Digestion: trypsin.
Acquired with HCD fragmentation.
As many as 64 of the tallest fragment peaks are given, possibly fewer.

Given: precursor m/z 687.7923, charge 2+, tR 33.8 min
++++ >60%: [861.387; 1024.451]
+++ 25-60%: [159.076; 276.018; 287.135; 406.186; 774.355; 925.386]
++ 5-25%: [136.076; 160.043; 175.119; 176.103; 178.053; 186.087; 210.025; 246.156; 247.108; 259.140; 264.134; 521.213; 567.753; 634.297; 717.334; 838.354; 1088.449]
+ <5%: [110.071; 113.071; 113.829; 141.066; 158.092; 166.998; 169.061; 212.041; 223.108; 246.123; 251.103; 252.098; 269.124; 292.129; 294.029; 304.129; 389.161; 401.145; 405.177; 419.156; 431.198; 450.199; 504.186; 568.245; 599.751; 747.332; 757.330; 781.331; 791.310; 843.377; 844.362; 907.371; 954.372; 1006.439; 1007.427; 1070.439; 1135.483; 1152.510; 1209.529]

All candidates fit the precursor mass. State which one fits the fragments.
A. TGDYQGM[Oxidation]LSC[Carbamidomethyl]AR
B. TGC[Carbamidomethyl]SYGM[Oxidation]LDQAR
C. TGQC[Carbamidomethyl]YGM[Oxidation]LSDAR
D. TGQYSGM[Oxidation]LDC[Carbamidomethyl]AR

D.

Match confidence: 0.99
Interpreted peaks:
mz,ion
861.387,y8-CH4SO
1024.451,y9-CH4SO
774.355,y7-CH4SO
925.386,y8
287.135,b3
406.186,y3
159.076,b2
634.297,y5
838.354,y7
1088.449,y9
521.213,y4
136.076,Imm-Y
175.119,y1
717.334,y6-CH4SO
259.140,a3
246.156,y2
781.331,y6
599.751,y10-H2O++
158.092,y1-NH3
269.124,b3-H2O
405.177,internal SGM[Oxidation]L
389.161,y3-NH3
1152.510,y10-CH4SO
907.371,y8-H2O
504.186,y4-NH3
141.066,b2-H2O
1209.529,y11-CH4SO
1070.439,y9-H2O
450.199,b4